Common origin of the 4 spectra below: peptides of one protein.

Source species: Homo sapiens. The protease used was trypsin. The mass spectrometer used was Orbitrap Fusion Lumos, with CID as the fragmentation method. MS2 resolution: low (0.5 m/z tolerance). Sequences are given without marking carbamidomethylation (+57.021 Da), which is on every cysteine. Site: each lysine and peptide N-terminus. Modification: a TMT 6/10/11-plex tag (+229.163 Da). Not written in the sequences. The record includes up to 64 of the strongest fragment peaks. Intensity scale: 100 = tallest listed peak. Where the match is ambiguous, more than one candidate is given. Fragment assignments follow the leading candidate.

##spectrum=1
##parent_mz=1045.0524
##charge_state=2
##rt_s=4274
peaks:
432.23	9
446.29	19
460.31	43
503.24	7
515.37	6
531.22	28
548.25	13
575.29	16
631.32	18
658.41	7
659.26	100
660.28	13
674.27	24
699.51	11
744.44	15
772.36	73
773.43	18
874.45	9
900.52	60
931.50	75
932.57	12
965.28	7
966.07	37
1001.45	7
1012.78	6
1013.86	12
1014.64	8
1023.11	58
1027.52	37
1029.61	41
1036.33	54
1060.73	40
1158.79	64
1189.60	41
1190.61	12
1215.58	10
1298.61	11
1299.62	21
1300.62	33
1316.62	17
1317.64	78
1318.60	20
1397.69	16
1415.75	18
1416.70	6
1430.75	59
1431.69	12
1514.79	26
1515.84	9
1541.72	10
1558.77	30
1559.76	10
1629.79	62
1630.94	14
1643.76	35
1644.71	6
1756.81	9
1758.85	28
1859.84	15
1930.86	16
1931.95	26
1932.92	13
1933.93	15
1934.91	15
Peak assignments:
432.23	a2
446.29	y4
460.31	b2
503.24	a3
531.22	b3
575.29	y5
631.32	a4
659.26	b4
660.28	b4 iso1
674.27	y6
744.44	a5
772.36	b5
773.43	y7
874.45	y8
900.52	b6
931.50	y9
932.57	y9 iso1
1001.45	a7
1029.61	b7
1036.33	prec-H2O++
1060.73	y10
1189.60	y11
1190.61	y11 iso1
1215.58	b9
1298.61	b10-H2O
1299.62	b10-NH3 or y12-H2O
1300.62	y12-NH3
1316.62	b10
1317.64	y12
1318.60	y12 iso1
1397.69	b11-H2O
1415.75	b11
1416.70	b11 iso1
1430.75	y13
1431.69	y13 iso1
1514.79	b12
1515.84	b12 iso1
1541.72	y14-NH3
1558.77	y14
1559.76	y14 iso1
1629.79	y15
1630.94	y15 iso1
1643.76	b13
1644.71	b13 iso1
1756.81	b14
1758.85	y16
Rank 1: TEAQIQEEGTVVELTGR
Chance of being right: 99%
Not ruled out: none

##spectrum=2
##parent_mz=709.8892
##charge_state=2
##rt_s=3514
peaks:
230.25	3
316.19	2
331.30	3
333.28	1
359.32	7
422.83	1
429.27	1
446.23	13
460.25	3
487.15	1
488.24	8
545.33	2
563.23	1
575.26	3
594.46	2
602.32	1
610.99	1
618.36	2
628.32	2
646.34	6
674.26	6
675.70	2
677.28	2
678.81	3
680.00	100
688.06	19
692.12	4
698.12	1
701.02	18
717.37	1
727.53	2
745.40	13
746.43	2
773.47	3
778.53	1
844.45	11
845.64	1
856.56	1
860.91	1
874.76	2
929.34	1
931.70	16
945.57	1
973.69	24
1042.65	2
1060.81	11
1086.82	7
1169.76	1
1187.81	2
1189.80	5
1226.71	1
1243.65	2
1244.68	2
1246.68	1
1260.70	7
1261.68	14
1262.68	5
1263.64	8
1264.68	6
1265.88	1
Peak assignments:
331.30	a1
359.32	b1
446.23	y4
460.25	a2
488.24	b2
545.33	b3
575.26	y5
646.34	b4
674.26	y6
701.02	prec-H2O++
727.53	b5-H2O
745.40	b5
746.43	b5 iso1
773.47	y7
844.45	b6
845.64	b6 iso1
874.76	y8
931.70	y9
973.69	b7
1060.81	y10
1086.82	b8
1187.81	b9
1244.68	b10
Rank 1: EEGTVVELTGR
Chance of being right: 99%
Not ruled out: none

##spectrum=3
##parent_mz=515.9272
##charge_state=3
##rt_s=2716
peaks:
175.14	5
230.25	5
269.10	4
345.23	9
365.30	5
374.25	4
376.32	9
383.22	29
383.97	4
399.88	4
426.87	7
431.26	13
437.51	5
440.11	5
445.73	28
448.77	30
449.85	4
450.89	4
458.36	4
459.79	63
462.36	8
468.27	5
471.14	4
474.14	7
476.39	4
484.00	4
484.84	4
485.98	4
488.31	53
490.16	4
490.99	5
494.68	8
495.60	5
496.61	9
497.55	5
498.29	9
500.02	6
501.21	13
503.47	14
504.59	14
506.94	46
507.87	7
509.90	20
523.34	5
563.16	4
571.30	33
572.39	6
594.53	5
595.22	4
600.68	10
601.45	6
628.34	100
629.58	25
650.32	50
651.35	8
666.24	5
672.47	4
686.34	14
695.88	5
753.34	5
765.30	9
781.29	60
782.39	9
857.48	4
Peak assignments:
175.14	y1
345.23	y3
383.22	y7++
448.77	y8++
459.79	b5++
488.31	b6++
509.90	prec-H2O+++
571.30	y5
572.39	y5 iso1
628.34	y6
650.32	b3
651.35	b3 iso1
686.34	b10++
765.30	y7
781.29	b4
782.39	b4 iso1
Rank 1: QYEMHGPEGLR
Chance of being right: 99%
Not ruled out: none

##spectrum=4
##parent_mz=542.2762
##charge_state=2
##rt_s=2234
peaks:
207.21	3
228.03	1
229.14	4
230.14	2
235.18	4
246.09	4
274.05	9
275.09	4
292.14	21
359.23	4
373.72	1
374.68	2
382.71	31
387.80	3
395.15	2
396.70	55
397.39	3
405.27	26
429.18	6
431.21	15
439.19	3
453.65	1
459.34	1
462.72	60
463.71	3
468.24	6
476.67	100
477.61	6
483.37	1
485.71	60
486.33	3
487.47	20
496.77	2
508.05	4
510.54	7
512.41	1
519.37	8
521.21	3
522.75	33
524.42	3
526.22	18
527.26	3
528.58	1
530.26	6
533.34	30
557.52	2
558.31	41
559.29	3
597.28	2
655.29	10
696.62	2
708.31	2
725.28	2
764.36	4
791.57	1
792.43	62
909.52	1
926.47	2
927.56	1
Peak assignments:
274.05	y2-H2O
292.14	y2
359.23	b1
396.70	b5++
429.18	y3
476.67	b6++
487.47	b2
526.22	y4
527.26	y4 iso1
530.26	a3
533.34	prec-H2O++
558.31	b3
559.29	b3 iso1
655.29	b4
792.43	b5
Rank 1: EQAPHCI
Chance of being right: 99%
Not ruled out: none

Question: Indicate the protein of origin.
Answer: Alpha-2-macroglobulin (A2M, P01023).

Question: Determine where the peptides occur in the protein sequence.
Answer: TEAQIQEEGTVVELTGR (322-338), EEGTVVELTGR (328-338), QYEMHGPEGLR (694-704), EQAPHCI (842-848).

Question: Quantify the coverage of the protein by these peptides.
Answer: Sequence coverage is 2% (35 of 1474 residues).